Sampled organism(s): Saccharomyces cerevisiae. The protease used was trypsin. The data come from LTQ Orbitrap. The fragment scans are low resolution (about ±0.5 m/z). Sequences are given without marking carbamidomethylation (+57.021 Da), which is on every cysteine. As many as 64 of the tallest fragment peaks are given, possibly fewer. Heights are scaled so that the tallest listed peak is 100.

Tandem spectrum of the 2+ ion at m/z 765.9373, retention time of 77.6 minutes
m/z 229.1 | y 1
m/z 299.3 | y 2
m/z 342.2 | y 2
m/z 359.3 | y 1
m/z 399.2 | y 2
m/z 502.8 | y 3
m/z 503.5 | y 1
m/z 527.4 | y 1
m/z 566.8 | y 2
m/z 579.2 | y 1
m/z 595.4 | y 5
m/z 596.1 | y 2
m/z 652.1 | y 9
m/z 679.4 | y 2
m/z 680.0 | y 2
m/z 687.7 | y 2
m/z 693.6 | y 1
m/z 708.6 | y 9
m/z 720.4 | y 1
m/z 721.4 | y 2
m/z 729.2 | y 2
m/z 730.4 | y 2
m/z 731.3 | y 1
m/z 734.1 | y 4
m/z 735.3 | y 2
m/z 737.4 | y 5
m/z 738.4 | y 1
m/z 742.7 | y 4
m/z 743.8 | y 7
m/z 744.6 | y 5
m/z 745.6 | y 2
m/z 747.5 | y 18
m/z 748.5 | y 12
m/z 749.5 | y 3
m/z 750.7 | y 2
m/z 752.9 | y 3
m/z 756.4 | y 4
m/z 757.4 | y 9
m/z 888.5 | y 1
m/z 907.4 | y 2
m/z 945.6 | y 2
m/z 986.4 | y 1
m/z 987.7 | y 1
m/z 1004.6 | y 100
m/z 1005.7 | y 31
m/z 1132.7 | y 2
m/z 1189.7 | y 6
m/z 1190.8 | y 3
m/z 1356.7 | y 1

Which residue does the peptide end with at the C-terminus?
Residue: arginine (R).

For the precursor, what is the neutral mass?
1529.860 Da, found by subtracting 1.00728 from the m/z and multiplying the difference by 2.

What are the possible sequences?
#1 DIIGKPYGSQIAIR: 0.99

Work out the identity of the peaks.
907.4 is y8, 1004.6 is y9, 502.8 is y9^2, 566.8 is y10^2, 1189.7 is y11, 595.4 is y11^2, 652.1 is y12^2, 708.6 is y13^2, 399.2 is b4, 1005.7 is y9 M+1, 1190.8 is y11 M+1

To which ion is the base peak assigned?
m/z 1004.6: y9, the last 9 residues (PYGSQIAIR), charge 1+.

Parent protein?
tRNA (adenine(58)-N(1))-methyltransferase catalytic subunit TRM61 (GCD14, P46959), residues 50 to 63.